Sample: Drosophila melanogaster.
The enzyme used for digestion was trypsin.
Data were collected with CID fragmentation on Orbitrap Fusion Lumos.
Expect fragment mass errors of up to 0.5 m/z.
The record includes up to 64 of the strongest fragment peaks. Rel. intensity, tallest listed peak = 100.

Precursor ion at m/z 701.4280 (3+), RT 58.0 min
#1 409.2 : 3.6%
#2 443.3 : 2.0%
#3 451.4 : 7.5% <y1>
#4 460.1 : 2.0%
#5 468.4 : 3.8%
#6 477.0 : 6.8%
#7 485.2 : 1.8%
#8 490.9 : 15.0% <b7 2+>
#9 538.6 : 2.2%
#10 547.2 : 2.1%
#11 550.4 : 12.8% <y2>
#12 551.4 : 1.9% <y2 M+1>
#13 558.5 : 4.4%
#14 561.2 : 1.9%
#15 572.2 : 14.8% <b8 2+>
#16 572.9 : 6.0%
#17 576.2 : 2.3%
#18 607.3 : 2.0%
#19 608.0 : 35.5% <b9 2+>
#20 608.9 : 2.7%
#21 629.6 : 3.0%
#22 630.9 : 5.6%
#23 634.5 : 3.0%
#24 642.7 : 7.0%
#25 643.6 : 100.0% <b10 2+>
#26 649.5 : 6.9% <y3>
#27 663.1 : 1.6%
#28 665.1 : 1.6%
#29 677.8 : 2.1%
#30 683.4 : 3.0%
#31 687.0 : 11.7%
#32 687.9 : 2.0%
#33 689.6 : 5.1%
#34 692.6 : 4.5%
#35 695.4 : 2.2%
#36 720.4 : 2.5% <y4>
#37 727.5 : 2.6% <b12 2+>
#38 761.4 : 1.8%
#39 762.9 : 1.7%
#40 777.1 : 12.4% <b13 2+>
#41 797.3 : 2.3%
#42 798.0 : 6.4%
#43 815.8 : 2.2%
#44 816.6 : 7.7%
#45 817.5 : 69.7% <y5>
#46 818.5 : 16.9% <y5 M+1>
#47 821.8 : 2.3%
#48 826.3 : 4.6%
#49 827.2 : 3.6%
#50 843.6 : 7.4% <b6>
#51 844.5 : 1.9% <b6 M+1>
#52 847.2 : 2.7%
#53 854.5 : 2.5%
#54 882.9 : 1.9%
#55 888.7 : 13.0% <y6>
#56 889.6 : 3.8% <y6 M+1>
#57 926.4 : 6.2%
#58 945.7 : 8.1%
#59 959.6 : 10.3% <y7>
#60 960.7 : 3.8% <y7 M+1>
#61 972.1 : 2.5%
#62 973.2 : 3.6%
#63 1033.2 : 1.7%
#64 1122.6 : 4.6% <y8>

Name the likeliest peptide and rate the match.
(+304.21)-TVAPVAHYAAPAVVK(+304.21)
Confidence in the match: confident, 99%
Alternatives: none

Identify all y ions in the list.
y1, y2, y3, y4, y5, y6, y7 and y8.

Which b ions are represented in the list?
b6, b7, b8, b9, b10, b12 and b13.